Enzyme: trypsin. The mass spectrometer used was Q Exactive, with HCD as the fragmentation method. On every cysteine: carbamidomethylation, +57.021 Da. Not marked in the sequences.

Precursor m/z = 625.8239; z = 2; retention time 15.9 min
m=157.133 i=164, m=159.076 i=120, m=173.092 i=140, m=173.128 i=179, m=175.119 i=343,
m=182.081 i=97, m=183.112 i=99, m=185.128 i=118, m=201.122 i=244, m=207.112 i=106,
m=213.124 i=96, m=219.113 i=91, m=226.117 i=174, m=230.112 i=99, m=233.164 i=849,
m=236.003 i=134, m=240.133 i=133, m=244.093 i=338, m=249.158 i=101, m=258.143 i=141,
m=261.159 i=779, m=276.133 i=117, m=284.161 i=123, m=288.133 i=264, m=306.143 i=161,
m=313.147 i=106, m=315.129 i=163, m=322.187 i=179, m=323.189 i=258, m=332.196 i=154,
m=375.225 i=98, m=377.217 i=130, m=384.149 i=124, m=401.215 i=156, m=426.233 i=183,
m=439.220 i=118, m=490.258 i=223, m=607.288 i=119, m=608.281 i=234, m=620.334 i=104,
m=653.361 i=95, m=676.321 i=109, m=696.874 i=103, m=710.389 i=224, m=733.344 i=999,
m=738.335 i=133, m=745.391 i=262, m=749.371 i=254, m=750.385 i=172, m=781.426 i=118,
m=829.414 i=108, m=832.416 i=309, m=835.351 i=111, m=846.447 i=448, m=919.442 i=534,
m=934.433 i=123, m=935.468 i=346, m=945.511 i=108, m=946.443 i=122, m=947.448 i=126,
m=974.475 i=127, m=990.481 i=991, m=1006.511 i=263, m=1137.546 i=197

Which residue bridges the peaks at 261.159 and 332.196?
The spacing of 71.037 matches alanine (A), whose residue mass is 71.037.

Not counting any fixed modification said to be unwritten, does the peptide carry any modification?
The answer is no.

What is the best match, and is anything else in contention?
IFASVGGETQNK
Probability correct: 99%
Not ruled out: none in contention

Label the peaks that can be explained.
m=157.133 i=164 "?", m=159.076 i=120 "?", m=173.092 i=140 "?", m=173.128 i=179 "?", m=175.119 i=343 "?",
m=182.081 i=97 "?", m=183.112 i=99 "?", m=185.128 i=118 "?", m=201.122 i=244 "?", m=207.112 i=106 "?",
m=213.124 i=96 "?", m=219.113 i=91 "?", m=226.117 i=174 "?", m=230.112 i=99 "?", m=233.164 i=849 "a2",
m=236.003 i=134 "?", m=240.133 i=133 "int ASV-18", m=244.093 i=338 "int GGE", m=249.158 i=101 "?", m=258.143 i=141 "int ASV",
m=261.159 i=779 "b2", m=276.133 i=117 "?", m=284.161 i=123 "?", m=288.133 i=264 "int FAS-18", m=306.143 i=161 "int FAS",
m=313.147 i=106 "?", m=315.129 i=163 "?", m=322.187 i=179 "?", m=323.189 i=258 "?", m=332.196 i=154 "b3",
m=375.225 i=98 "?", m=377.217 i=130 "?", m=384.149 i=124 "?", m=401.215 i=156 "b4-18", m=426.233 i=183 "?",
m=439.220 i=118 "?", m=490.258 i=223 "y4", m=607.288 i=119 "?", m=608.281 i=234 "?", m=620.334 i=104 "?",
m=653.361 i=95 "?", m=676.321 i=109 "y6", m=696.874 i=103 "?", m=710.389 i=224 "?", m=733.344 i=999 "y7",
m=738.335 i=133 "?", m=745.391 i=262 "?", m=749.371 i=254 "?", m=750.385 i=172 "?", m=781.426 i=118 "?",
m=829.414 i=108 "?", m=832.416 i=309 "y8", m=835.351 i=111 "?", m=846.447 i=448 "?", m=919.442 i=534 "y9",
m=934.433 i=123 "?", m=935.468 i=346 "?", m=945.511 i=108 "?", m=946.443 i=122 "?", m=947.448 i=126 "?",
m=974.475 i=127 "?", m=990.481 i=991 "b10", m=1006.511 i=263 "?", m=1137.546 i=197 "y11"